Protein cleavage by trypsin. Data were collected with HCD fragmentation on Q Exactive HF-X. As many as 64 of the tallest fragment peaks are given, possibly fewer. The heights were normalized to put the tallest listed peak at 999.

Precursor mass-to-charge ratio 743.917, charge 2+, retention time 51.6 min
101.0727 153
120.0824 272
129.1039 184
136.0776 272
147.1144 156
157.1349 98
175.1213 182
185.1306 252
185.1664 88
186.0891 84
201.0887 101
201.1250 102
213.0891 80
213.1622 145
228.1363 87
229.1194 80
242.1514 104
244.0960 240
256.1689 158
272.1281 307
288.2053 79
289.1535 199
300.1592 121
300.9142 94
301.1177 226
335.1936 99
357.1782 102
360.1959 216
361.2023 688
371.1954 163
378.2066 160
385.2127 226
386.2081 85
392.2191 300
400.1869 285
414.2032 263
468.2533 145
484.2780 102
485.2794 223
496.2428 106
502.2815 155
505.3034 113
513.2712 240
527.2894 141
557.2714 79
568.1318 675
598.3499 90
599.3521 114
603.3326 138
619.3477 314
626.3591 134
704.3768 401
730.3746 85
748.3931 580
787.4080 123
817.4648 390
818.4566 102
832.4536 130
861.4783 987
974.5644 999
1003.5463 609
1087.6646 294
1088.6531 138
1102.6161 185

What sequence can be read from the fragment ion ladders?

Precursor (2+) at m/z 743.917: neutral mass 1485.819 Da.

y series read C-terminus first; origin at water plus a proton (19.018):
y1 147.1144: +128.0966 = K
y3 335.1936: +188.0792 = maybe G + M, or S + T; order not shown
y4 392.2191: +57.0255 = G
y5 505.3034: +113.0843 = L/I
y6 619.3477: +114.0443 = N
y7 748.3931: +129.0454 = E
y8 861.4783: +113.0852 = L/I
y9 974.5644: +113.0861 = L/I
From the last y ion up to MH+: 512.26 = a gap (residues unknown)

Series: b; read from: N-terminus; start: a proton (1.007):
b 272.1281: +271.1208 = maybe D + R; order not shown
b 400.1869: +128.0588 = Q
b 513.2712: +113.0843 = L/I
b 626.3591: +113.0879 = L/I

Putting the steps together: {271.1208}QLLLENLG{188.0792}K. This is not a full sequence. L = Leu or Ile.

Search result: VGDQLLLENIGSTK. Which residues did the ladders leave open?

271.1208 = VGD (calculated 271.117)
188.0792 = ST (calculated 188.080)
The whole peptide comes to 1485.804 Da, against 1485.819 measured.

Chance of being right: 99%
Peak assignments:
101.07  immonium Q
129.10  a2
147.11  y1
272.13  b3
301.12  internal-GDQ
335.19  y3
357.18  internal-DQL
392.22  y4
400.19  b4
414.20  internal-GDQL
485.28  a5
496.24  b5-NH3
505.30  y5
513.27  b5
599.35  y11-H2O++
619.35  y6
626.36  b6
730.37  y7-H2O
748.39  y7
861.48  y8
974.56  y9